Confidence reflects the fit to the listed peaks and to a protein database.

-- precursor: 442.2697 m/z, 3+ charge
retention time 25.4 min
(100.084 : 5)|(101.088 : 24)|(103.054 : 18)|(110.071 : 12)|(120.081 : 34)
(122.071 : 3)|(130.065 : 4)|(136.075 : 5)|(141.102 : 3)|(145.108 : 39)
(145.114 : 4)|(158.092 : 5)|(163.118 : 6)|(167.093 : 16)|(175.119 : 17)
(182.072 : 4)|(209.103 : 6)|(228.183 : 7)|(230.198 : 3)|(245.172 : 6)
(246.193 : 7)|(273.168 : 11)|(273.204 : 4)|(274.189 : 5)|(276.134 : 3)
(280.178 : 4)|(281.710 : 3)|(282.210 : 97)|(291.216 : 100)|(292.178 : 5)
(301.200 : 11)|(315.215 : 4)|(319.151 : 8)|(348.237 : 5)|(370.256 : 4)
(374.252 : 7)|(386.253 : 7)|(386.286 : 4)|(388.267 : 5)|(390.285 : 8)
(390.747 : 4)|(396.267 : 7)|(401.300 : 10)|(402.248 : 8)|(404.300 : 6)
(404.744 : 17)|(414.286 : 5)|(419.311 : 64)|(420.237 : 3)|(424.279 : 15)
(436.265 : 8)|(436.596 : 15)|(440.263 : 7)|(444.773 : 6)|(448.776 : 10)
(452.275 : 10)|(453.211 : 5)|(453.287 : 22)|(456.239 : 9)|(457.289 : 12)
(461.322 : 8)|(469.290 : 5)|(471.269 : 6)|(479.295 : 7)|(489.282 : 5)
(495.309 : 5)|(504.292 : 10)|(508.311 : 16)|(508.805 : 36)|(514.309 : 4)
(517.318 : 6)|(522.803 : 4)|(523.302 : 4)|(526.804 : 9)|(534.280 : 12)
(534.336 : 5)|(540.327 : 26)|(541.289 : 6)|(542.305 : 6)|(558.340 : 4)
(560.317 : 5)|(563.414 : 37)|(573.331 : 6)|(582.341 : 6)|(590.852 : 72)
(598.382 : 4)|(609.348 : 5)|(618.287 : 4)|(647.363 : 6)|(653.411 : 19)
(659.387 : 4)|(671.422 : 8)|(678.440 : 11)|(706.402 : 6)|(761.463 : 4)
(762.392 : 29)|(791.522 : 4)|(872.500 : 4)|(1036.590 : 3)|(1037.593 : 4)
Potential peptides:
#1 [iTRAQ4plex]-FQNLDK[iTRAQ4plex]K[iTRAQ4plex], confident
Molecular formula: C52[13C]9H101N14[15N]3O15 | Calculated mass: 1323.7876 Da | Mass error: -0.3 ppm | Bonds covered: 6 of 6 | Organism: Homo sapiens | Observed mass: 1323.787 Da | Order taken from the database: none
Interpreted peaks: 291.22 [y(1)], 282.21 [y(2)++], 145.11 [tag ion], 563.41 [y(2)], 508.81 [y(6)-NH3++], 120.08 [imm(F)], 762.39 [b(5)], 453.29 [y(5)++], 508.31 [y(6)-H2O++], 436.60 [prec-NH3+++], 534.28 [b(3)], 678.44 [y(3)], 436.27 [prec-H2O+++], 396.27 [y(4)++], 444.77 [y(5)-NH3++], 647.36 [b(4)], 517.32 [y(6)++], 274.19 [y(1)-NH3], 292.18 [b(1)], 273.20 [y(1)-H2O], 791.52 [y(4)], 420.24 [b(2)]

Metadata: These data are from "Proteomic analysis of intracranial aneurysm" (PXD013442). The sample originates from Homo sapiens. Pooled tissue disrupted in liquid nitrogen, lysed in 0.5% SDS/100 mM TEAB, BCA assay; serum pooled and depleted with MARS-14 column; iTRAQ labelling; LC-MS/MS on LTQ Orbitrap. Sample conditions: material: brain vessel tissue; groups in itraq mix: control and three intracranial aneurysm subgroups (pooled). Protein digestion was performed with trypsin. Tandem mass spectra were obtained on LTQ Orbitrap by means of HCD fragmentation.